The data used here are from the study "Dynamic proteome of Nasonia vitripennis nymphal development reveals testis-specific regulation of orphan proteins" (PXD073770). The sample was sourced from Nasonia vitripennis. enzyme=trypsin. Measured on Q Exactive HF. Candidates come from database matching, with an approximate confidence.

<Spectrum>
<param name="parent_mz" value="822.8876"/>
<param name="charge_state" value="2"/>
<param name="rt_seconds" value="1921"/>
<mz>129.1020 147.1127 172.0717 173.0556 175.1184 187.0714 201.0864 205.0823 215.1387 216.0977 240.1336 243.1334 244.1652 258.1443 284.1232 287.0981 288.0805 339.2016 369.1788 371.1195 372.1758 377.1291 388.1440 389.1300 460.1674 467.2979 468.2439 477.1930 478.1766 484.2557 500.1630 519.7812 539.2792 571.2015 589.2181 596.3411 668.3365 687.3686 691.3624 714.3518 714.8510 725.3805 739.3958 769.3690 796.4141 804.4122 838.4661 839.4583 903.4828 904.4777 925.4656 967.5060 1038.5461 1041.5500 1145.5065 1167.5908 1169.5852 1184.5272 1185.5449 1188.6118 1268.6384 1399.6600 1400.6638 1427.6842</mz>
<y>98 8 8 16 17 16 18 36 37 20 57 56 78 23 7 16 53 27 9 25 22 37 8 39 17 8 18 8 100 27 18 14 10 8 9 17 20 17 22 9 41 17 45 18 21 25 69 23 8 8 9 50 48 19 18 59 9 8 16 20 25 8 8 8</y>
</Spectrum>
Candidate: IEEKPAAVEAETN[Deamidated]GDA
Estimated confidence: good
Precursor error: +4.9 ppm
Intensity explained: 58%
From protein: Uncharacterized protein (100116369, A0A7M7LLB1)
Residues: 131-146
Species: Nasonia vitripennis
Measured neutral mass: 1643.761 Da
Matched peaks: 478.1766 y5, 838.4661 b8, 1167.5908 b11, 240.1336 internal PAA, 243.1334 b2, 288.0805 internal N[Deamidated]GD, 967.5060 b9, 1038.5461 b10, 739.3958 b7, 389.1300 internal TN[Deamidated]GD, 215.1387 a2, 377.1291 y4, 205.0823 y2, 484.2557 b9²⁺, 339.2016 internal PAAV, 1268.6384 b12, 258.1443 internal EK, 372.1758 b3, 201.0864 internal EA, 1145.5065 y12, 468.2439 internal PAAVE, 460.1674 y5-H2O, 173.0556 internal N[Deamidated]G, 187.0714 y2-H2O, 519.7812 b10²⁺, 539.2792 internal PAAVEA, 589.2181 y6-H2O